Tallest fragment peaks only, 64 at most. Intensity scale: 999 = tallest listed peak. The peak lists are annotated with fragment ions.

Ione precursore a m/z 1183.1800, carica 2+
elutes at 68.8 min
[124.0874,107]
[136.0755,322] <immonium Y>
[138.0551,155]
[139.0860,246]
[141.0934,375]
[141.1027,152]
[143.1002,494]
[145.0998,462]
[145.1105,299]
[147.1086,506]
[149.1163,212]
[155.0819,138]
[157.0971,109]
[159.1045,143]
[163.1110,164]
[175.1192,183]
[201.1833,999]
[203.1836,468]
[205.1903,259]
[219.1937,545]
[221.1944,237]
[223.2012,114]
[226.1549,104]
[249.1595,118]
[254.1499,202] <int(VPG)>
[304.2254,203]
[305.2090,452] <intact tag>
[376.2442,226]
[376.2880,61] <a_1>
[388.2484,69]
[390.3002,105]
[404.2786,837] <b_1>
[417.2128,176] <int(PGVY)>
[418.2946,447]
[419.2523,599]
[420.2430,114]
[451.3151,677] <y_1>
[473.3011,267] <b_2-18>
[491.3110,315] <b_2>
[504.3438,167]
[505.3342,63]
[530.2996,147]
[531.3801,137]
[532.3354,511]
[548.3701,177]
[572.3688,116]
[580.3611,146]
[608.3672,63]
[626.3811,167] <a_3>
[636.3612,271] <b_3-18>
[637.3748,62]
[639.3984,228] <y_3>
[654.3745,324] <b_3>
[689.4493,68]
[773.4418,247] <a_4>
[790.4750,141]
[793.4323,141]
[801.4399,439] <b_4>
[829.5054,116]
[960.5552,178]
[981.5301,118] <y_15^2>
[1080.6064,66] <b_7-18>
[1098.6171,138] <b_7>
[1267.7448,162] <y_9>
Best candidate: [iTRAQ8plex]-VSYFPTVPGVYIVSTK[iTRAQ8plex] [90%]
Modified residues: an iTRAQ 8-plex tag on the N-terminus and an iTRAQ 8-plex tag on K16
Monoisotopic mass: 2364.3554 Da
Precursor mass error: -4.2 ppm
Share of listed intensity explained: 34%
Bond coverage: 7 of 15
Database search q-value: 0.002
Protein match: Filamin-B (FLNB, O75369)
Residues: 2059-2074
Species: Homo sapiens
Measured neutral mass: 2364.345 Da
Residues whose order the peaks leave open: P5-V7, P8-V13, S14-T15

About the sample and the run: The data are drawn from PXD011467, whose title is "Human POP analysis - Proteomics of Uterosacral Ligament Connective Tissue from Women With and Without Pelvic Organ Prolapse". organism=Homo sapiens. Conditions of this sample: material: uterosacral ligament connective tissue. Cleaved with trypsin. The instrument in this experiment was Q Exactive.